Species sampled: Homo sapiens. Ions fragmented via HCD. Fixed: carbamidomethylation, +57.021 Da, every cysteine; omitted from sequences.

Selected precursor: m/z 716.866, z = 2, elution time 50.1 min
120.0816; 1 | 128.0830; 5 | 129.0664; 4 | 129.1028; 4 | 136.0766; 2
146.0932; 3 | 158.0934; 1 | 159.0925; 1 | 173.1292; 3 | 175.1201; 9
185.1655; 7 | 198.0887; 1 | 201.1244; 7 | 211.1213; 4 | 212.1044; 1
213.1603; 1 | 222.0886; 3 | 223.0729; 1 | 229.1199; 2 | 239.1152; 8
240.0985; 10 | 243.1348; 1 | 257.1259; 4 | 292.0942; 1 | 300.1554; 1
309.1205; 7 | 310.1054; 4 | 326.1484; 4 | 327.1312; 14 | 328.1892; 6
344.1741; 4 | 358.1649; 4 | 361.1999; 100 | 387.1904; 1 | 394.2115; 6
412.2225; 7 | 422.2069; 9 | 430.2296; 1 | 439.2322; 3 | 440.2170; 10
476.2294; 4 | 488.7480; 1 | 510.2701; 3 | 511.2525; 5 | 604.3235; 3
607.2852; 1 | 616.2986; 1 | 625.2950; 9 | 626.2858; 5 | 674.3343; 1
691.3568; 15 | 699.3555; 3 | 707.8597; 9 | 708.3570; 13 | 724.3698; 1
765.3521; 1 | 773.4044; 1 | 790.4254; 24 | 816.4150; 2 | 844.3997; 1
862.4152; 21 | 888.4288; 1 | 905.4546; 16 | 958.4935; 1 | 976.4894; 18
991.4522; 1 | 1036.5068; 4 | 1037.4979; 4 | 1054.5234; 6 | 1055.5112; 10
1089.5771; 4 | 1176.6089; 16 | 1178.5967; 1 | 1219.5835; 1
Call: QQSLADVSKDWR
Estimated probability: 0.99
Other possibilities: none close
Modified residues: none | Explained intensity: 73% | Bond coverage: 10 of 11 | Protein match: Exocyst complex component 3 (EXOC3, O60645) | Protein's organism: Homo sapiens | Neutral mass: 1431.717 Da
Ion assignments:
| m/z | ion |
|---|---|
| 158.09 | y1-NH3 |
| 159.09 | imm W |
| 173.13 | internal SL-CO |
| 175.12 | y1 |
| 201.12 | internal SL |
| 239.12 | b2-H2O |
| 240.10 | b2-NH3 |
| 257.13 | b2 |
| 300.16 | internal LAD |
| 326.15 | b3-H2O |
| 327.13 | b3-NH3 |
| 344.17 | y2-NH3 |
| 361.20 | y2 |
| 387.19 | internal SLAD |
| 430.23 | internal DVSK |
| 439.23 | b4-H2O |
| 440.22 | b4-NH3 |
| 476.23 | y3 |
| 488.75 | y8²⁺ |
| 510.27 | b5-H2O |
| 511.25 | b5-NH3 |
| 604.32 | y4 |
| 625.30 | b6-H2O |
| 626.29 | b6-NH3 |
| 674.33 | y5-NH3 |
| 691.36 | y5 |
| 707.86 | prec-H2O²⁺ |
| 708.36 | prec-NH3²⁺ |
| 724.37 | b7-H2O |
| 773.40 | y6-NH3 |
| 790.43 | y6 |
| 888.43 | y7-NH3 |
| 905.45 | y7 |
| 976.49 | y8 |
| 1054.52 | b10-H2O |
| 1055.51 | b10-NH3 |
| 1089.58 | y9 |
| 1176.61 | y10 |